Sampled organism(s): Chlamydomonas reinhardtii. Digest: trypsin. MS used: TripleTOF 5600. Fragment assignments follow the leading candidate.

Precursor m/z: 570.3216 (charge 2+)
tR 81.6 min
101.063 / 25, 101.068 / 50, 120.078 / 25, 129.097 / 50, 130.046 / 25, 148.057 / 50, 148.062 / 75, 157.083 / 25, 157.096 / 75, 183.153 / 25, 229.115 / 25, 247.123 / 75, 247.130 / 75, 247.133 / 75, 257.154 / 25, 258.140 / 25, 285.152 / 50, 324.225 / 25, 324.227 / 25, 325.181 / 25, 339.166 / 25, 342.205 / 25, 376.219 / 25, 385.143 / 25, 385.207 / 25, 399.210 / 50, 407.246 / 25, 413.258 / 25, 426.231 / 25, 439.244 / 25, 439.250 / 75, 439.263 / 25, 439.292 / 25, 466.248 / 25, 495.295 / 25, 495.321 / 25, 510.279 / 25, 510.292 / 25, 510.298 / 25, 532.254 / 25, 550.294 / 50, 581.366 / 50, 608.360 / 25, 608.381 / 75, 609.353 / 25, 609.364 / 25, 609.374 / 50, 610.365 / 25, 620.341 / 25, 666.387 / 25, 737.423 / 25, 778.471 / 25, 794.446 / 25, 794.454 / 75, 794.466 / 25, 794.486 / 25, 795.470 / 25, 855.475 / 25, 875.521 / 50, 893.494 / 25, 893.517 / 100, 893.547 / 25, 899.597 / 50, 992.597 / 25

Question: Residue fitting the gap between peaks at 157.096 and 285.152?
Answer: The residue matching the gap of 128.056 is glutamine (Q), residue mass 128.059.

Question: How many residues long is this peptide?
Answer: A total of 11 residues.

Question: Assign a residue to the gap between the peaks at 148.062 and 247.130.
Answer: They sit 99.068 apart, and that matches valine (V) (residue mass 99.068).

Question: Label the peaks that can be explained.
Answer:
b9+ 893.517
y1+ 148.062
b2+ 157.096
y2+ 247.130
b6+ 608.381
b3+ 285.152
b9-H2O+ 875.521
y2-H2O+ 229.115
int. LLD 342.205
b5+ 495.295
int. PLLDA 510.298
y5+ 532.254
int. PLLDAV 609.364
b8+ 794.446
y8+ 855.475
b10+ 992.597

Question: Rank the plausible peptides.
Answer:
1. GVQPLLDAVVE: 99%

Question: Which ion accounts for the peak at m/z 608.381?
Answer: What appears at m/z 608.381 is b6+, namely the first 6 residues (GVQPLL), charge 1+.

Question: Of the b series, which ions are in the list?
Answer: b2, b3, b5, b6, b8, b9 and b10.